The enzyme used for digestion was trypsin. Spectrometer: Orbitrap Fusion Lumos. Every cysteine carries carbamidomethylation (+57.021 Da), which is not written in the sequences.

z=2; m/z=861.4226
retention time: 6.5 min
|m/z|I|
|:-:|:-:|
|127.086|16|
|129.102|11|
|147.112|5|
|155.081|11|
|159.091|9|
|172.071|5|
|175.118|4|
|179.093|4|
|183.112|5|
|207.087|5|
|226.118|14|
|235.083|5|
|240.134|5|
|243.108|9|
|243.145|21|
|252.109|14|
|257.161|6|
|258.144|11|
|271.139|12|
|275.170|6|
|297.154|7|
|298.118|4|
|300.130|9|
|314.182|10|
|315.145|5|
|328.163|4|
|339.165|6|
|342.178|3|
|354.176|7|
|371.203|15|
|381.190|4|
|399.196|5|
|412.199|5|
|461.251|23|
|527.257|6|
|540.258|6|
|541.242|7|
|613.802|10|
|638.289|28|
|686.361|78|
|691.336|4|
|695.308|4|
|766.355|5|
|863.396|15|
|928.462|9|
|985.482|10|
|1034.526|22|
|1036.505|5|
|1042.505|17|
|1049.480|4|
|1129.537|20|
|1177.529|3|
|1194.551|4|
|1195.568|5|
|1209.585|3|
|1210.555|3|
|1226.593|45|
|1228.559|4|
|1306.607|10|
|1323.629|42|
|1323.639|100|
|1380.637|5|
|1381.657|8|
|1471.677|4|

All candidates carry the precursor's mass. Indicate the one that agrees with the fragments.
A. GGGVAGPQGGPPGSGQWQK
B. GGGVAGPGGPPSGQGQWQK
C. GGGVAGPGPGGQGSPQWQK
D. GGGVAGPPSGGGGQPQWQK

GGGVAGPPSGGGGQPQWQK, labeled D. Matching the b and y ions to the spectrum gives 10 for A, 10 for B, 11 for C and 15 for D.

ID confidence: high
Fragment matches: y1 +K at 147.11, y2 +Q at 275.17, y3 +W at 461.25, y5 +PQ at 686.36, y8 +GGQ at 928.46, y9 +G at 985.48, y10 +G at 1042.51, y11 +S at 1129.54, y12 +P at 1226.59, y12++ at 613.80, y13 +P at 1323.64, b3 +GGG at 172.07, b4 +V at 271.14, b5 +A at 342.18, b6 +G at 399.20, y1-H2O at 129.10, y2-H2O at 257.16, y2-NH3 at 258.14, y13-NH3 at 1306.61, b6-H2O at 381.19, a4 at 243.15, a5 at 314.18, a6 at 371.20, internal-GP-CO at 127.09, internal-GP at 155.08, internal-QP at 226.12, internal-GGQ at 243.11, internal-GGGQ at 300.13, internal-QW at 315.15, internal-GPPS at 339.17, internal-QPQ at 354.18, internal-PQW at 412.20, internal-QPQW at 540.26, Imm-W at 159.09